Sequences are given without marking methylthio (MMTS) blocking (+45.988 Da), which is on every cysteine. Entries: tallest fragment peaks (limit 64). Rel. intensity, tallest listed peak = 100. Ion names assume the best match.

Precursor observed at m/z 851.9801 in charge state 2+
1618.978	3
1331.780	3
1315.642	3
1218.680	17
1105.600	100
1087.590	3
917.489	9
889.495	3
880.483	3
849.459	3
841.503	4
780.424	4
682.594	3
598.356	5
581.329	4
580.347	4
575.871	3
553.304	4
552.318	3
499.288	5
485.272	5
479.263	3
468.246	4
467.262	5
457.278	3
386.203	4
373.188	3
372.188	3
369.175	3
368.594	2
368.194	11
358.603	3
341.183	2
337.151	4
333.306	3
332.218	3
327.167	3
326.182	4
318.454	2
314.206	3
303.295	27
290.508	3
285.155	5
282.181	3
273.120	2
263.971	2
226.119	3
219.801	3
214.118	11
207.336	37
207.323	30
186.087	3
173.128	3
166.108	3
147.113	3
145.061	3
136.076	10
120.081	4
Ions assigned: {"326.18": "y3 +HGL", "880.48": "y8", "1105.60": "y10 +PQ", "553.30": "y10++", "1218.68": "y11 +L", "214.12": "b2 +VN", "285.16": "b3 +A", "372.19": "b4 +S", "485.27": "b5 +L", "598.36": "b6 +L", "1087.59": "y10-H2O", "467.26": "b5-H2O", "468.25": "b5-NH3", "580.35": "b6-H2O", "581.33": "b6-NH3", "457.28": "a5", "186.09": "int(NA)", "226.12": "int(PQ)", "273.12": "int(NAS)", "314.21": "int(SLL)", "386.20": "int(NASL)", "479.26": "int(LDLH)", "552.32": "int(PQNVL)"}
Match: VNASLLPQNVLDLHGL
Match confidence: fairly confident
Next best: none
Mods: none; Elemental formula: C76H127N21O23; Theoretical neutral mass: 1701.9414 Da; Intensity explained: 49%; From protein: NEDD4-binding protein 2-like 2 (N4bp2, F8VQG7); Specificity: one end was not made by the enzyme; Stretches of unproven order: V1-N2, P7-Q8, N9-L13, H14-L16

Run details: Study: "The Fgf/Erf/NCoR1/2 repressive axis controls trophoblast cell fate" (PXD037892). The sample was sourced from Mus musculus. The study asks how Fgf/Erk signalling inhibition in mouse trophoblast stem cells turns the repressor Erf into a partner of the NCoR1/2 co-repressor complex to drive differentiation. Flag-tagged Erf or Tbl1x was pulled down from nuclear extracts of PD0325901-treated cells and interactors were identified by mass spectrometry. These two runs are Tbl1x-3xFlag pull-downs after PD treatment. Sample details: strain: TSGFP trophoblast stem cell line; material: trophoblast stem cells; genotype: Tbl1x-3xFlag overexpression; treatment: PD0325901; dose: 3 µM; extract: anti-FLAG co-immunoprecipitation of nuclear extract, on-bead digest; method: Q Exactive HF. Cleavage enzyme: trypsin. The fragments were produced by HCD.